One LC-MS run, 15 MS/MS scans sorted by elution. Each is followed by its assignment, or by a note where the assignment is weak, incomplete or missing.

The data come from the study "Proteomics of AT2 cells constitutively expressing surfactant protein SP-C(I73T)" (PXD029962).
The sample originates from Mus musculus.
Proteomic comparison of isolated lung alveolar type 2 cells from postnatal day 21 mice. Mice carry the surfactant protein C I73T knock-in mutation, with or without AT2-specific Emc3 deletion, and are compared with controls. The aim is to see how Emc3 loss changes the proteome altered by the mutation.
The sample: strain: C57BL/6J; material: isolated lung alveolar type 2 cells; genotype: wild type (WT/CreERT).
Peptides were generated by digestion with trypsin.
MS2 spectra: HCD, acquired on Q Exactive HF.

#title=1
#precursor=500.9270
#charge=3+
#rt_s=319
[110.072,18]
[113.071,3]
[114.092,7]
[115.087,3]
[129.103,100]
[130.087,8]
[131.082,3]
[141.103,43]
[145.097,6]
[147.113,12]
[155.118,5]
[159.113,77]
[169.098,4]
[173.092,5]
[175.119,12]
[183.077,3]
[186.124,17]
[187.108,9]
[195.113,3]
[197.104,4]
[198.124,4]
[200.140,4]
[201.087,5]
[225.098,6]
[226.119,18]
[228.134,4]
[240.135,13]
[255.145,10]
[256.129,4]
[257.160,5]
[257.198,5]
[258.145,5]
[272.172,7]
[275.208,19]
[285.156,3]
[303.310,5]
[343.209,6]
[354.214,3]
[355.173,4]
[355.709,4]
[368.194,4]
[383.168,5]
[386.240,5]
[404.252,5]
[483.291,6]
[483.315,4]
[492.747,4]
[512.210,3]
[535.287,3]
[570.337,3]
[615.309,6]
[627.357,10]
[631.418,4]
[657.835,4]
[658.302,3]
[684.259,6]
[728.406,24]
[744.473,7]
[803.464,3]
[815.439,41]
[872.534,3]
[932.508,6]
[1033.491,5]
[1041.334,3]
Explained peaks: {"147.113": "y1 +K", "275.208": "y2 +K", "404.252": "y3 +E", "631.418": "y5 +VK", "803.464": "y7 +GD", "932.508": "y8 +E", "535.287": "y9(2+) +H", "657.835": "y12(2+) +SAS", "187.108": "b2 +SV", "129.103": "y1-H2O", "130.087": "y1-NH3", "257.198": "y2-H2O", "386.240": "y3-H2O", "169.098": "b2-H2O", "256.129": "b3-H2O", "159.113": "a2", "240.135": "internal VSA-H2O", "258.145": "internal VSA", "383.168": "internal SASH", "110.072": "immonium H"}
Best match: SVSASHEGDVKEKK, 99%
Mods: none; Chemical formula: C62H105N19O24; Source protein: Delta(14)-sterol reductase LBR (Lbr, Q3U9G9)

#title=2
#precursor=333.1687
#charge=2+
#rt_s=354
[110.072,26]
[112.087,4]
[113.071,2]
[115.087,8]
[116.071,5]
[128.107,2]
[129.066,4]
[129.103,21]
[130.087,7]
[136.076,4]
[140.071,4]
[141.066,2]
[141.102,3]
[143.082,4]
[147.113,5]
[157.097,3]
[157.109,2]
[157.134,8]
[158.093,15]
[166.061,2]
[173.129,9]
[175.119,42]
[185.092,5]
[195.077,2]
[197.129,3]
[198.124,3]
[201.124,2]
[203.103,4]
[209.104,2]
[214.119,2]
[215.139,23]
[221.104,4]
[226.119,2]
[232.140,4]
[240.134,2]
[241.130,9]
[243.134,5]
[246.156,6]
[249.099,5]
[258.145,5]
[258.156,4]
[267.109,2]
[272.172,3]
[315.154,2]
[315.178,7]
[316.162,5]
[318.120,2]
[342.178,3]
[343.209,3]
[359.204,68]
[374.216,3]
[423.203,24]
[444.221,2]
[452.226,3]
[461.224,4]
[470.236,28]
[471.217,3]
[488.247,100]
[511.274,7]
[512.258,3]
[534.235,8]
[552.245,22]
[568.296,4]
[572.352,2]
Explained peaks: none made
Best match: not identified

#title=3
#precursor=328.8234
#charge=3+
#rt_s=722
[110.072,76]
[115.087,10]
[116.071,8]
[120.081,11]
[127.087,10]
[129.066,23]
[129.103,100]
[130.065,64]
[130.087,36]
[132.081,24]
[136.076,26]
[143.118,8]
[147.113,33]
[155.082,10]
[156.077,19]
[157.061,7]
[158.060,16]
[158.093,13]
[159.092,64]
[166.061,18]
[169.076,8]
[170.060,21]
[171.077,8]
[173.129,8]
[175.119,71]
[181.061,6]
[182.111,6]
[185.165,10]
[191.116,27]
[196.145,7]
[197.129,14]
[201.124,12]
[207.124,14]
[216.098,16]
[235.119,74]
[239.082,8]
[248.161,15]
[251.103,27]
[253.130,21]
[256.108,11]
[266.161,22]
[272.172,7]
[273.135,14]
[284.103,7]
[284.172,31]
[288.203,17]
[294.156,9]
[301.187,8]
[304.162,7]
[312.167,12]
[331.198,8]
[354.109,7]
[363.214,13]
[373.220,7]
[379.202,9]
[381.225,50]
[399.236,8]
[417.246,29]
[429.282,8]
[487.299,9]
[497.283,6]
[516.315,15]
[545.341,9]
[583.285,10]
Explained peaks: {"147.113": "y1 +K", "284.172": "y2 +H", "381.225": "y3 +P", "191.116": "y3(2+)", "583.285": "y5 +SD", "216.098": "b2 +TN", "129.103": "y1-H2O", "130.087": "y1-NH3", "266.161": "y2-H2O", "363.214": "y3-H2O", "110.072": "immonium H", "159.092": "immonium W"}
Best match: TNWSDPHK, 98%
Mods: none; Chemical formula: C43H61N13O14; Source protein: L-xylulose reductase (Dcxr, Q91X52)

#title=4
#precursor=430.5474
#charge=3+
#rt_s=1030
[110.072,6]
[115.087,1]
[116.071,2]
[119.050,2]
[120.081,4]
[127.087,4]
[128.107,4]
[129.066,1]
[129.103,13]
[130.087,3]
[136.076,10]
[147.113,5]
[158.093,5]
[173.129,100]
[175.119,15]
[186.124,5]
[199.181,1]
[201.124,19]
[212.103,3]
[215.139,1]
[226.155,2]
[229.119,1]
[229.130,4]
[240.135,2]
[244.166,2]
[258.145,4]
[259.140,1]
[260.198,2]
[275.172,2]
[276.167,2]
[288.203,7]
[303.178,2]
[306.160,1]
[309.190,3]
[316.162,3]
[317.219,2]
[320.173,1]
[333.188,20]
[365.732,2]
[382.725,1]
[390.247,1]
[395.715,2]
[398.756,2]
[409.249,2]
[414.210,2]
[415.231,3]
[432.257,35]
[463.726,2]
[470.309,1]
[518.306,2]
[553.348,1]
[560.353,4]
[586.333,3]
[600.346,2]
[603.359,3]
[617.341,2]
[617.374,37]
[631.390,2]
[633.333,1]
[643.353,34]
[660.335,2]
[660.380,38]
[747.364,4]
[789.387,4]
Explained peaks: {"175.119": "y1 +R", "303.178": "y2 +Q", "617.341": "y5 +SVQ", "789.387": "y7 +GD", "463.726": "y8(2+) +H", "158.093": "y1-NH3", "414.210": "y3-NH3", "110.072": "immonium H", "136.076": "immonium Y"}
Best match: YSLHGDSVQQR, 90%
Mods: none; Chemical formula: C54H84N18O19; Source protein: Centrosomal protein of 128 kDa (Cep128, Q8BI22)

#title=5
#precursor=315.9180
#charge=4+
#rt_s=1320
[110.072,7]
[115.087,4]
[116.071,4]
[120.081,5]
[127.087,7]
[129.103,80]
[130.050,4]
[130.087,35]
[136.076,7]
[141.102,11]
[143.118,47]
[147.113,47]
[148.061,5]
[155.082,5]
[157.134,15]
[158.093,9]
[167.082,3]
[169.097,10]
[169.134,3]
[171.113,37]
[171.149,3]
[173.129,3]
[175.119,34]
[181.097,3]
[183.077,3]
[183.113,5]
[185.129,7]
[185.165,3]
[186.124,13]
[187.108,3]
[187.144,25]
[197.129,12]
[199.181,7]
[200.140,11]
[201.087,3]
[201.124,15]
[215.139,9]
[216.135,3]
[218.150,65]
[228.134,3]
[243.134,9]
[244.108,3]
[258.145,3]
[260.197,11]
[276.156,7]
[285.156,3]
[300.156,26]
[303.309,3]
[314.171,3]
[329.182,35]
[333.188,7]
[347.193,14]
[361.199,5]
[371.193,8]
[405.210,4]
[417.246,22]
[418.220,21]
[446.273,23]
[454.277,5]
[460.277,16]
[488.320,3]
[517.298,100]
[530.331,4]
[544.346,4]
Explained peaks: none made
Best match: unidentified

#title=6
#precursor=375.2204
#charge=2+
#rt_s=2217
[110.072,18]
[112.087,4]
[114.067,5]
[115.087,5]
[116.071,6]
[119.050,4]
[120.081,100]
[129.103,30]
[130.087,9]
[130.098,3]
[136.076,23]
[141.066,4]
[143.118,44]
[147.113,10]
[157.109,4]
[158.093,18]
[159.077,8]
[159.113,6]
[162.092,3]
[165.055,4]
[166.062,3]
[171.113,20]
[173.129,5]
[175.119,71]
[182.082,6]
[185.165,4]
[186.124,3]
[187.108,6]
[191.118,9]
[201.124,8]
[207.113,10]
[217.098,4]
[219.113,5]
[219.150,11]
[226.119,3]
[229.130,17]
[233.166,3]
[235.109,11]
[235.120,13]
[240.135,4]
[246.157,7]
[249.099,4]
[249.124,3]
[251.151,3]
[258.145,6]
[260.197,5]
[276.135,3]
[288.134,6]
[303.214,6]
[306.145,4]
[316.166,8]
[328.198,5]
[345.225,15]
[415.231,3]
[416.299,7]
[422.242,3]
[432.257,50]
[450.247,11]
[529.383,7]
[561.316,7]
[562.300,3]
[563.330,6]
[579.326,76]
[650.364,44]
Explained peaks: {"175.119": "y1 +R", "246.157": "y2 +A", "345.225": "y3 +V", "432.257": "y4 +S", "579.326": "y5 +F", "650.364": "y6 +A", "171.113": "b2 +VA", "157.109": "y1-H2O", "158.093": "y1-NH3", "229.130": "y2-NH3", "328.198": "y3-NH3", "415.231": "y4-NH3", "561.316": "y5-H2O", "562.300": "y5-NH3", "143.118": "a2", "159.113": "internal SV-CO", "187.108": "internal SV", "191.118": "internal AF-CO", "207.113": "internal FS-CO", "217.098": "internal FS-H2O", "219.113": "internal AF", "235.109": "internal FS", "240.135": "internal SVA-H2O", "258.145": "internal SVA", "288.134": "internal AFS-H2O", "306.145": "internal AFS", "112.087": "immonium R-NH3", "120.081": "immonium F"}
Best match: VAFSVAR, 95%
Mods: none; Chemical formula: C34H56N10O9; Source protein: Large ribosomal subunit protein uL3 (Rpl3, P27659)

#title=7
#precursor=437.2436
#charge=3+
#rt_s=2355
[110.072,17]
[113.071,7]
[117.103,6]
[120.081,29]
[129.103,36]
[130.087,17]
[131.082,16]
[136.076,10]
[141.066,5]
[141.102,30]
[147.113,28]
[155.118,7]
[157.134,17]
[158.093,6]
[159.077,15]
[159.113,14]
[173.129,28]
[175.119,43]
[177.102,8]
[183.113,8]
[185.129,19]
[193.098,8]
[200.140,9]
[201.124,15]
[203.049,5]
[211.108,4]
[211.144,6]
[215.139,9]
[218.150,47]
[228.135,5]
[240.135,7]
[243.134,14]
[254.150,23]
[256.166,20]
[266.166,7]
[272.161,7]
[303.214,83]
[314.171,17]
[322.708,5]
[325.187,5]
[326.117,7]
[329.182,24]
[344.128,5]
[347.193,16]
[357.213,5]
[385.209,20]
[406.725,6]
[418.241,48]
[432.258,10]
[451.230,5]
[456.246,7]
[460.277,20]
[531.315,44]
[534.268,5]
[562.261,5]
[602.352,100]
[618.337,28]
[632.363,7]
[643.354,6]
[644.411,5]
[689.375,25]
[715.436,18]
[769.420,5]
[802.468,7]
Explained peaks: {"147.113": "y1 +K", "218.150": "y2 +A", "632.363": "y6", "769.420": "y7 +H", "228.135": "b2 +VQ", "129.103": "y1-H2O", "130.087": "y1-NH3", "201.124": "y2-NH3", "211.108": "b2-NH3", "200.140": "a2", "329.182": "a3", "110.072": "immonium H"}
Best match: VQELAHELATAK, 90%
Mods: none; Chemical formula: C57H96N16O19; Source protein: Peroxisomal membrane protein PEX14 (Pex14, Q9R0A0)
Looks chimeric with: ASIAALEAK, 2+, precursor 437.26. Ions: b2 159.077, b3 272.161, y3 347.193, y4 460.277, y5 531.315, y6 602.352, y7 715.436, y8 802.468

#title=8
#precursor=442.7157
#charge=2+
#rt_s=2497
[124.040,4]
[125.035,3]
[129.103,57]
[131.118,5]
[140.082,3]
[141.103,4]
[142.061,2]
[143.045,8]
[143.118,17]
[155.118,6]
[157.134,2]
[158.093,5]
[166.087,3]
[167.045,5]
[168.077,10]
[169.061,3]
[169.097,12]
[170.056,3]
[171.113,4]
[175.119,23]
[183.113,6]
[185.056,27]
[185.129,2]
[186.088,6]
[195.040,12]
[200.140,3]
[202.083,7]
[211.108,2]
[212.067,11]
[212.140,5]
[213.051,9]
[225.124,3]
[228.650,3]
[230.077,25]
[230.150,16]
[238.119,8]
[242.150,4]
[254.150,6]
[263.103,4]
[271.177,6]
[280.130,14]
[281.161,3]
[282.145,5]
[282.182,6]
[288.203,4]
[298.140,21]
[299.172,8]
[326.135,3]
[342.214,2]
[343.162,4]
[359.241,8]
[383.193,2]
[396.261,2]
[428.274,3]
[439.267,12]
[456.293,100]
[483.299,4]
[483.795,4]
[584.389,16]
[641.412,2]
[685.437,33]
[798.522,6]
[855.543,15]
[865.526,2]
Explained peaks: none made
Best match: no peptide assigned

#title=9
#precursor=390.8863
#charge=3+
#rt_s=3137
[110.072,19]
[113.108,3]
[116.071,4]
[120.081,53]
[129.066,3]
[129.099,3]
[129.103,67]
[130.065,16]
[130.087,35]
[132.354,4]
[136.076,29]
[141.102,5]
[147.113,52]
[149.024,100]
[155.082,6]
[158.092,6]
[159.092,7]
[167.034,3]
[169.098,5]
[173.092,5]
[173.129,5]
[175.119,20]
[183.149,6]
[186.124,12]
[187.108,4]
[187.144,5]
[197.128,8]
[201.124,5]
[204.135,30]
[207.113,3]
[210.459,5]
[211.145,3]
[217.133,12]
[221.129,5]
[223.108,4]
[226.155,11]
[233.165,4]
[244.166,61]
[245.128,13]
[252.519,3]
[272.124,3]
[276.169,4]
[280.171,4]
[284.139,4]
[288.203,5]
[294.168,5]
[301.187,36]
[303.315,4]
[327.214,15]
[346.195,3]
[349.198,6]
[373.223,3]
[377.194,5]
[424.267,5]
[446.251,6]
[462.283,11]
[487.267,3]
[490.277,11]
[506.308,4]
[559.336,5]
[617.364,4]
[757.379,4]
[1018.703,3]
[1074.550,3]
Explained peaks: {"147.113": "y1 +K", "204.135": "y2 +G", "301.187": "y3 +P", "487.267": "y4 +W", "327.214": "b3 +LGR", "490.277": "b4 +Y", "294.168": "b5(2+) +P", "129.103": "y1-H2O", "130.087": "y1-NH3", "186.124": "y2-H2O", "187.108": "y2-NH3", "462.283": "a4", "377.194": "internal GRY", "136.076": "immonium Y", "159.092": "immonium W"}
Best match: LGRYPPWPGK, 98%
Mods: none; Chemical formula: C57H83N15O12; Source protein: Cytokine-like nuclear factor N-PAC (Glyr1, Q922P9)

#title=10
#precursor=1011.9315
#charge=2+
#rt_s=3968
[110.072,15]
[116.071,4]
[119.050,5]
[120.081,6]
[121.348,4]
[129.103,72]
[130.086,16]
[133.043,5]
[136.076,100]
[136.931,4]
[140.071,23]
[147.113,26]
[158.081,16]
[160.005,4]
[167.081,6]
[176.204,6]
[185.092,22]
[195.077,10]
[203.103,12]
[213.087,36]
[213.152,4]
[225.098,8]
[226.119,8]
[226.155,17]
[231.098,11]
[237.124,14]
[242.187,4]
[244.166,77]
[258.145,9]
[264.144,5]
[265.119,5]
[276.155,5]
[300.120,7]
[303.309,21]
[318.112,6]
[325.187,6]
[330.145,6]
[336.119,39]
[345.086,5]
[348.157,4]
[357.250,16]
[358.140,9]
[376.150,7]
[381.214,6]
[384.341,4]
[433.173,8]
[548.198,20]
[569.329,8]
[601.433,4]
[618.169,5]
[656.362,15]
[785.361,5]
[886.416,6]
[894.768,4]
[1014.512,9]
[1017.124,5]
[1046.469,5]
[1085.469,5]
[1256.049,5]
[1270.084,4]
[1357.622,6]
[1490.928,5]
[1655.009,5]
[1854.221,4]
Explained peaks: none made
Best match: not identified

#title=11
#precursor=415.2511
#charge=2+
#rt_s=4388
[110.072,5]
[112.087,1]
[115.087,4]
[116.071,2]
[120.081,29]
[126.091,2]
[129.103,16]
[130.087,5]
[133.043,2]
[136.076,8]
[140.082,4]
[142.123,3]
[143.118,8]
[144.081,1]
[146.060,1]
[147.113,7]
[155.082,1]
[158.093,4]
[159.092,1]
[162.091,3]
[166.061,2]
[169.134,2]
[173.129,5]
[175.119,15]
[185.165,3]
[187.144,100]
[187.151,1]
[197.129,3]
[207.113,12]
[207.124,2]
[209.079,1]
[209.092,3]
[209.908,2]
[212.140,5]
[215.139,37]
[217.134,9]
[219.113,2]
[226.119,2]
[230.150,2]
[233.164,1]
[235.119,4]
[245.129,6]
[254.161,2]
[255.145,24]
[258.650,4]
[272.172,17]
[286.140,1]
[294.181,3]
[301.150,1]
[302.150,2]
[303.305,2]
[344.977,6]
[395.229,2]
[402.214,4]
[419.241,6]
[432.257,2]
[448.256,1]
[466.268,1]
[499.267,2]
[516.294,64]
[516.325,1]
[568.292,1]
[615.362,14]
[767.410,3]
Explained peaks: {"175.119": "y1 +R", "272.172": "y2 +P", "419.241": "y3 +F", "516.294": "y4 +P", "258.650": "y4(2+)", "615.362": "y5 +V", "215.139": "b2 +TL", "158.093": "y1-NH3", "254.161": "y2-H2O", "255.145": "y2-NH3", "402.214": "y3-NH3", "499.267": "y4-NH3", "197.129": "b2-H2O", "187.144": "a2", "217.134": "internal PF-CO", "245.129": "internal PF", "112.087": "immonium R-NH3", "120.081": "immonium F"}
Best match: TLVPFPR, 99%
Mods: none; Chemical formula: C40H64N10O9; Source protein: Decreased expression in renal and prostate cancer protein (Derpc, P0CG14)

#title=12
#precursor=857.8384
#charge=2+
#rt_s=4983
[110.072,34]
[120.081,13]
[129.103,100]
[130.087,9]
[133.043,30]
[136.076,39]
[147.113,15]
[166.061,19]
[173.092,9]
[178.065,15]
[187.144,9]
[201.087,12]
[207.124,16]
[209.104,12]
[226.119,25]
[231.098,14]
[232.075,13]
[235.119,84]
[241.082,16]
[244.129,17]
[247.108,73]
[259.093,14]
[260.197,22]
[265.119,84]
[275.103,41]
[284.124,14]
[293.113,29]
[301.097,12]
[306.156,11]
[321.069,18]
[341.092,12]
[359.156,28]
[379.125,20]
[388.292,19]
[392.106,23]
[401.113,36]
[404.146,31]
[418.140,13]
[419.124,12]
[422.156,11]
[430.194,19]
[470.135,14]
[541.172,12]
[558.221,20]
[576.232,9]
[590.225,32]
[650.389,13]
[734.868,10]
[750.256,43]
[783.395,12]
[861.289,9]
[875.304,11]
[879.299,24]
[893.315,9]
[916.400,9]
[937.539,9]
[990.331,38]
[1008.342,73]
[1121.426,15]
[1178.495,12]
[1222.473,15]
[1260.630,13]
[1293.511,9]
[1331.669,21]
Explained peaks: none made
Best match: unidentified

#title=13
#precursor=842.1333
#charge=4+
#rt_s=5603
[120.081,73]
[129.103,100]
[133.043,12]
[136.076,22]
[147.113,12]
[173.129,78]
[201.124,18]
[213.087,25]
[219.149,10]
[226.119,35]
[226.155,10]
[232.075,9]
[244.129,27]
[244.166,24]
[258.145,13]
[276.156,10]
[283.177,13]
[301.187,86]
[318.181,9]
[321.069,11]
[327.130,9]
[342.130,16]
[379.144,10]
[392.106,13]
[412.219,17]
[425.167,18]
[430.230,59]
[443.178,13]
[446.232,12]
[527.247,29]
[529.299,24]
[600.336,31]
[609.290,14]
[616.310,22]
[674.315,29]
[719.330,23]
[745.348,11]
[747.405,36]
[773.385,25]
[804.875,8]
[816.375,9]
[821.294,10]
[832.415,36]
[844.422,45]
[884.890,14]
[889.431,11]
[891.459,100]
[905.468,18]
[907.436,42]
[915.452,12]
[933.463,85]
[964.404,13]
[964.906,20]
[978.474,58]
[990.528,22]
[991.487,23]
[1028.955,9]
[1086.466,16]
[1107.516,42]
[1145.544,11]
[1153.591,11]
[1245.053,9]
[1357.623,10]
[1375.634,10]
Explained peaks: none made
Best match: unknown

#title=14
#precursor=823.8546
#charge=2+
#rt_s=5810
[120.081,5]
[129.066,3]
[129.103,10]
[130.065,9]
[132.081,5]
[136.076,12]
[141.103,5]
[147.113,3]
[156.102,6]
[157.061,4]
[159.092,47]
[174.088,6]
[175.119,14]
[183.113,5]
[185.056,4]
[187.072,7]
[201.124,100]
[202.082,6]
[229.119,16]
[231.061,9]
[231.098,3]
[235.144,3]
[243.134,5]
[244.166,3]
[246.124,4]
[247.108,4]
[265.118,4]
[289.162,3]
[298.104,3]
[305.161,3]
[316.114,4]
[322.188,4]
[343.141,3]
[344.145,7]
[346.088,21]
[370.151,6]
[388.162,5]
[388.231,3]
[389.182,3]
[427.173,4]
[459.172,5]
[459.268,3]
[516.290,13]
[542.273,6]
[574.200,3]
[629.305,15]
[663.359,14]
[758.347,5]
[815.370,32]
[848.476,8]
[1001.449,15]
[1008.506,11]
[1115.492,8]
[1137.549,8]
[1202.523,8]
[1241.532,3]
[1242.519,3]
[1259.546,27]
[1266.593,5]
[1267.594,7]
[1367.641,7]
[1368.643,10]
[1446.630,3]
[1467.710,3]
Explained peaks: {"175.119": "y1 +R", "322.188": "y2 +F", "542.273": "y4 +GY", "629.305": "y5 +S", "758.347": "y6 +E", "815.370": "y7 +G", "1001.449": "y8 +W", "1115.492": "y9 +N", "1202.523": "y10 +S", "1259.546": "y11 +G", "202.082": "b2 +NS", "388.162": "b3 +W", "305.161": "y2-NH3", "1241.532": "y11-H2O", "1242.519": "y11-NH3", "185.056": "b2-NH3", "370.151": "b3-H2O", "427.173": "b4-H2O", "174.088": "a2", "187.072": "internal GE", "120.081": "immonium F", "136.076": "immonium Y", "159.092": "immonium W"}
Best match: NSWGSNWGESGYFR, 99%
Mods: none; Chemical formula: C74H95N21O23; Source protein: Dipeptidyl peptidase 1 (Ctsc, P97821)
Looks chimeric with: DIDDDLEGEVTEEC(cam)GKFGAVNR, 3+, precursor 823.37. Ions: b2 229.119, y2 289.162, b3 344.145, y3 388.231, b4 459.172, y4 459.268, y5 516.290, b5 574.200, y6 663.359, y8 848.476, y9 1008.506, y10 1137.549, y11 1266.593, y12 1367.641

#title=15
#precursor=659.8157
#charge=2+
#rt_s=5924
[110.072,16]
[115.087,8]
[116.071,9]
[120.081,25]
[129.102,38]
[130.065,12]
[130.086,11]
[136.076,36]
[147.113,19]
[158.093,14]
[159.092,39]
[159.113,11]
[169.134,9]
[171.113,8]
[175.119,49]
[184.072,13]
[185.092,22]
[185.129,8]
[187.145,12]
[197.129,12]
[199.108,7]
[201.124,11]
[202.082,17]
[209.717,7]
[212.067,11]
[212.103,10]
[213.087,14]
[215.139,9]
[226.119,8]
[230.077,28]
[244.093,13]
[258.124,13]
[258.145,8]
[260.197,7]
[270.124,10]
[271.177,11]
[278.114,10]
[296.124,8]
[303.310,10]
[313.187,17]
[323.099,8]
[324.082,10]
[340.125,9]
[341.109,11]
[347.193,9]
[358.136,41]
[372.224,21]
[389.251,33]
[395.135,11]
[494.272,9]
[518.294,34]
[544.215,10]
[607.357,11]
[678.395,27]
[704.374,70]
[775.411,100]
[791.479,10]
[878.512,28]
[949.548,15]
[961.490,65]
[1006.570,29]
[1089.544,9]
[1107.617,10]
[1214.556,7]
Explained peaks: {"175.119": "y1 +R", "389.251": "y3 +TL", "518.294": "y4 +E", "704.374": "y5 +W", "775.411": "y6 +A", "961.490": "y7 +W", "1089.544": "y8 +Q", "230.077": "b2 +ND", "358.136": "b3 +Q", "544.215": "b4 +W", "158.093": "y1-NH3", "271.177": "y2-NH3", "372.224": "y3-NH3", "212.067": "b2-H2O", "340.125": "b3-H2O", "341.109": "b3-NH3", "202.082": "a2", "187.145": "internal TL-CO", "197.129": "internal TL-H2O", "215.139": "internal TL", "244.093": "internal DQ", "258.124": "internal WA", "159.092": "immonium W"}
Best match: NDQWAWETLR, 99%
Mods: none; Chemical formula: C59H83N17O18; Source protein: Rho-associated protein kinase 1 (Rock1, P70335)